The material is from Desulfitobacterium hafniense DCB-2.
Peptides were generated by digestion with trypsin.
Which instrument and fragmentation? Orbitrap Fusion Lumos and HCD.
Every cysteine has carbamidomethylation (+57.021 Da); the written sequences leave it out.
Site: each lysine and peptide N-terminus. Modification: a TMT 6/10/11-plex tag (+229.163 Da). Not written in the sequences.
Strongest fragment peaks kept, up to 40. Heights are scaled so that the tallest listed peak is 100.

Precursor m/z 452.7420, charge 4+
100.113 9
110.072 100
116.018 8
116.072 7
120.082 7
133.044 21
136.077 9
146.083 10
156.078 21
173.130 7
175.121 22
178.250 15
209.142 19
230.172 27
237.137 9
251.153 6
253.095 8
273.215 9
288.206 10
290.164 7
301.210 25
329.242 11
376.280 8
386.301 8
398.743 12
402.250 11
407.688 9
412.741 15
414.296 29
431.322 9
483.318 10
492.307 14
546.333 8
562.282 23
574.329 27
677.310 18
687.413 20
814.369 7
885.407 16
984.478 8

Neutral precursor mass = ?
It is 1806.939 Da, since (m/z − 1.00728) × 4 gives that value.

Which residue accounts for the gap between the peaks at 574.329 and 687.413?
Observed 113.084, residue mass 113.084, matched to leucine or isoleucine (L/I).

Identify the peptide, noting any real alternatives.
AICLHVAHDCNLR
P(correct): 0.99

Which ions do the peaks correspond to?
y1+	175.121
y2+	288.206
y3+	402.250
y4+	562.282
y5+	677.310
y6+	814.369
y6++	407.688
y7+	885.407
y8+	984.478
b1+	301.210
b2+	414.296
b3+	574.329
b4+	687.413
b5++	412.741
a1+	273.215
a2+	386.301
a3+	546.333
internal HV-CO	209.142
internal HV	237.137
internal LH	251.153
internal HD	253.095
immonium H	110.072
immonium C(cam)	133.044
whole tag	230.172

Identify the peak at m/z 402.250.
m/z 402.250 is y3+: the last 3 residues (NLR), charge 1+.